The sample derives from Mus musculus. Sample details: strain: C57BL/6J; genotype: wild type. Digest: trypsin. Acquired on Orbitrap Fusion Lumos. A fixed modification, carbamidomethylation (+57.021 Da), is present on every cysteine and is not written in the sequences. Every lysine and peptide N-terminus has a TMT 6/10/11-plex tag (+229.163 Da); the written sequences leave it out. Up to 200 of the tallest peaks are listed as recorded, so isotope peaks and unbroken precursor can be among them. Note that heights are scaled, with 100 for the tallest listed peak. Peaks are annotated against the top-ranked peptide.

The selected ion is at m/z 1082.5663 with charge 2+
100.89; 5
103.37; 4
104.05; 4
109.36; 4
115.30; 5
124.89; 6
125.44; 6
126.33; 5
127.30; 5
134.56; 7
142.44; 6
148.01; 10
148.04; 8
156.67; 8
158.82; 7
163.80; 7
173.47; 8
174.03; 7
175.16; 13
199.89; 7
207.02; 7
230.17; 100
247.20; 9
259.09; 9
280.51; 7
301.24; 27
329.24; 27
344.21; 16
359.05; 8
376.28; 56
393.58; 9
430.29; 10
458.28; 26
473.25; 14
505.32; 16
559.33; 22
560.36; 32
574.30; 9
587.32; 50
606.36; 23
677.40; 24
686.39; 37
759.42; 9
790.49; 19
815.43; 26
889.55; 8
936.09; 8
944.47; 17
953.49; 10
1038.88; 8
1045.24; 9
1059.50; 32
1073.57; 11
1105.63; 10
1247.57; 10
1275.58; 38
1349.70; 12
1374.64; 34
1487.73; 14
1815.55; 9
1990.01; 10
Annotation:
376.28: y1 +K
505.32: y2 +E
606.36: y3 +T
677.40: y4 +A
790.49: y5 +L
889.55: y6 +V
1105.63: y8 +SE
1349.70: y10 +ED
329.24: b1 +V
458.28: b2 +E
587.32: b3 +E
686.39: b4 +V
815.43: b5 +E
944.47: b6 +E
1059.50: b7 +D
1275.58: b9 +SE
1374.64: b10 +V
1487.73: b11 +L
301.24: a1
430.29: a2
559.33: a3
1247.57: a9
1073.57: p-18^2+
259.09: int(EE)
230.17: whole tag
Candidate: VEEVEEDSEVLATEK, 99%
Mods: only the fixed ones
Chemical formula: C87[13C]8H156N18[15N]2O36
Precursor error: -0.9 ppm
Bond coverage: 13 of 14
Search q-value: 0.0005
Protein match: A-kinase anchor protein 12 (Akap12, Q9WTQ5)
Residues: 1052-1066
Residues whose order the peaks leave open: S8-E9